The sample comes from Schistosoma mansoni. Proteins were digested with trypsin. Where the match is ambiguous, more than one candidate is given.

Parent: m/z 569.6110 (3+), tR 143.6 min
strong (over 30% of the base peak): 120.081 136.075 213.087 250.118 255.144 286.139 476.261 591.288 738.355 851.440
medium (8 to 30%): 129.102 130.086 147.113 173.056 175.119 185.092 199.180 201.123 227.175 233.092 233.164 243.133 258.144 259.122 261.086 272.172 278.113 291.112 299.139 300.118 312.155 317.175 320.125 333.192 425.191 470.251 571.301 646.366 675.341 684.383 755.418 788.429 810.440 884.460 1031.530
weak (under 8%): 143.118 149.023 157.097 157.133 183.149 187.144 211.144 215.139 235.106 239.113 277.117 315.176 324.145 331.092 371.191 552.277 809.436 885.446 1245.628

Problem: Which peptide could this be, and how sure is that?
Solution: NYSPDVFEAITHWK
ID confidence: 99%
Close rivals: none found

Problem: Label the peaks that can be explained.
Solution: {"120.081": "immonium F", "129.102": "y(1)-18", "130.086": "y(1)-17", "136.075": "immonium Y", "147.113": "y(1)", "250.118": "a(2)", "261.086": "b(2)-17", "278.113": "b(2)", "300.118": "int. SPD", "312.155": "int. PDV", "333.192": "y(2)", "425.191": "int. THW", "470.251": "y(3)", "571.301": "y(4)", "684.383": "y(5)", "755.418": "y(6)", "884.460": "y(7)", "1031.530": "y(8)", "1245.628": "y(10)"}

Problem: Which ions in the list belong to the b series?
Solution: b2.